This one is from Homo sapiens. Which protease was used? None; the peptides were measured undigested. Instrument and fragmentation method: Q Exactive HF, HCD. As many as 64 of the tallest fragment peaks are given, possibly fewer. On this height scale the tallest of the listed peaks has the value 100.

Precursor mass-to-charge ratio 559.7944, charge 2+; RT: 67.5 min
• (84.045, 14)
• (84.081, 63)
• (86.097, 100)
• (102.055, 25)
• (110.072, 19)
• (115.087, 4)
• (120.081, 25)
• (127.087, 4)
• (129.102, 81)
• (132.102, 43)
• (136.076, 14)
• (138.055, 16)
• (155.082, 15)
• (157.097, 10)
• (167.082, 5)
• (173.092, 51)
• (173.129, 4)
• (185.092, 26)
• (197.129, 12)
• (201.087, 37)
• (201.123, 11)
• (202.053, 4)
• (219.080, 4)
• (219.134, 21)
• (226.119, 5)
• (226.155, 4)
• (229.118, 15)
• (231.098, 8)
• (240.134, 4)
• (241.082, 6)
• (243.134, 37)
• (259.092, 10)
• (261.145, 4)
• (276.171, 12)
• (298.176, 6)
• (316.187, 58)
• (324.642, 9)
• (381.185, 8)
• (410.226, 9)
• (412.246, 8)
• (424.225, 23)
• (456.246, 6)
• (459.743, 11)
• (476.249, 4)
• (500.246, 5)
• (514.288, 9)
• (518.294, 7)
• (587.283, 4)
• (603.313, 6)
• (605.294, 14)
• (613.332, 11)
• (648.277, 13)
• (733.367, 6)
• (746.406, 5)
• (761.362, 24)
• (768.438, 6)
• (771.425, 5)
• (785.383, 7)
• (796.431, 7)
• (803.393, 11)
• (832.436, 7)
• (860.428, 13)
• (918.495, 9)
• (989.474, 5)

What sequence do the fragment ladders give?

Precursor record: m/z 559.7944 | charge 2+ | neutral mass 1117.574 Da.

Starting from water plus a proton (19.018), the y series reads from the C-terminus:
y1 132.102: +113.084 = L/I
y2 219.134: +87.032 = S
y3 316.187: +97.053 = P
y5 514.288: +198.101 = a gap that may be P + T (this step gives no order)
y7 771.425: +257.137 = a gap that may be E + K, or R + T (this step gives no order)
y8 918.495: +147.070 = F
Last y -> MH+ (whole peptide): 200.09 = a gap that may be A + E (this step gives no order)

The b series goes from the N-terminus, and its starting value is a proton (1.007):
b2 201.087: +200.080 = a gap that may be A + E, or C + P (this step gives no order)
b4 476.249: +275.162 = a gap that may be F + K (this step gives no order)
b5 605.294: +129.045 = E
b7 803.393: +198.099 = a gap that may be P + T (this step gives no order)
Last b -> MH+ - H2O (whole peptide): 297.18 = unidentified residues

b 476.249 plus y 771.425 differs from the neutral mass plus two protons by 128.09 = K

These singly charged ions give only part of the sequence: [gap 200.080]FKE[gap 198.099]PSL. L is written for L/I.

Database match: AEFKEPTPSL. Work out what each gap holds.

AE accounts for the 200.080 gap (calc. 200.080).
PT accounts for the 198.099 gap (calc. 198.100).
Total: 1117.566 Da calculated, 1117.574 Da from the precursor.

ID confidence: very high
Labelled peaks:
* 84.045 = immonium E-H2O
* 84.081 = immonium K-NH3
* 86.097 = immonium L/I
* 102.055 = immonium E
* 120.081 = immonium F
* 132.102 = y1
* 157.097 = internal PS-CO
* 167.082 = internal PS-H2O
* 173.092 = a2
* 185.092 = internal PS
* 201.087 = b2
* 201.123 = y2-H2O
* 219.134 = y2
* 276.171 = internal FK
* 298.176 = y3-H2O
* 316.187 = y3
* 456.246 = internal KEPT
* 476.249 = b4
* 514.288 = y5
* 587.283 = b5-H2O
* 605.294 = b5
* 771.425 = y7
* 785.383 = b7-H2O
* 803.393 = b7
* 918.495 = y8